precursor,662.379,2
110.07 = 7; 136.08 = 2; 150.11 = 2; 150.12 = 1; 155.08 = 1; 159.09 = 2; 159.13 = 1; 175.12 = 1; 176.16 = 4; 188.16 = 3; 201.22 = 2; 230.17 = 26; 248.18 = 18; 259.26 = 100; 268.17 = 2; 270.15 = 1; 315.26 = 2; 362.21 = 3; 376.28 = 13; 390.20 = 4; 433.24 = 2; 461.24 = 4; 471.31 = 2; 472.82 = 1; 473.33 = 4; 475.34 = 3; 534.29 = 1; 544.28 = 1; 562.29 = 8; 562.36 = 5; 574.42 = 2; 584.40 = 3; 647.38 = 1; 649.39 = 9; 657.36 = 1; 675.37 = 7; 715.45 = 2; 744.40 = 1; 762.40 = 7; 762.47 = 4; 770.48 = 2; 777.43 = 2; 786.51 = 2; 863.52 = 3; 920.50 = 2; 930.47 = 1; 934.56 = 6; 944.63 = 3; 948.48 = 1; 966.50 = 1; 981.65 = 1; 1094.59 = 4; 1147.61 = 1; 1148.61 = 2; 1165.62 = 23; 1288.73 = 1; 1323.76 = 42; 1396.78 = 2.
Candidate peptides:
- (+229.16)-C(+57.02)ATLSWK(+229.16) [0.99]
Mods: a TMT 6/10/11-plex tag on the N-terminus, carbamidomethylation on C1 and a TMT 6/10/11-plex tag on K7
Chemical formula: C54[13C]8H100N12[15N]2O15S
Theoretical neutral mass: 1322.7422 Da
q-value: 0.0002
Source protein: Zinc-dependent sulfurtransferase SufU (sufU, O32163)
Order not shown by the fragments: none
Labelled peaks:
376.28: y1+
562.36: y2+
649.39: y3+
762.47: y4+
863.52: y5+
934.56: y6+
390.20: b1+
461.24: b2+
562.29: b3+
675.37: b4+
762.40: b5+
948.48: b6+
544.28: b3-H2O+
657.36: b4-H2O+
744.40: b5-H2O+
930.47: b6-H2O+
362.21: a1+
433.24: a2+
534.29: a3+
647.38: a4+
1323.76: precursor+
159.09: imm. W
230.17: cleaved tag

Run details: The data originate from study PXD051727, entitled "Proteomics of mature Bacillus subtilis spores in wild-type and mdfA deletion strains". In terms of species, the sample is from Bacillus subtilis PY79. Spores lysed in 8 M urea, reduced with TCEP, alkylated with chloroacetamide, digested with LysC and trypsin, C18 desalted, TMT10plex labelled, high-pH reversed-phase fractionated into 8 fractions; nano-UPLC C18 with Orbitrap Fusion Lumos HCD data-dependent acquisition. Conditions of this sample: strain: PY79; material: mature spores; extract: high pH reversed-phase peptide fraction; fraction: 7. The proteins underwent trypsin digestion.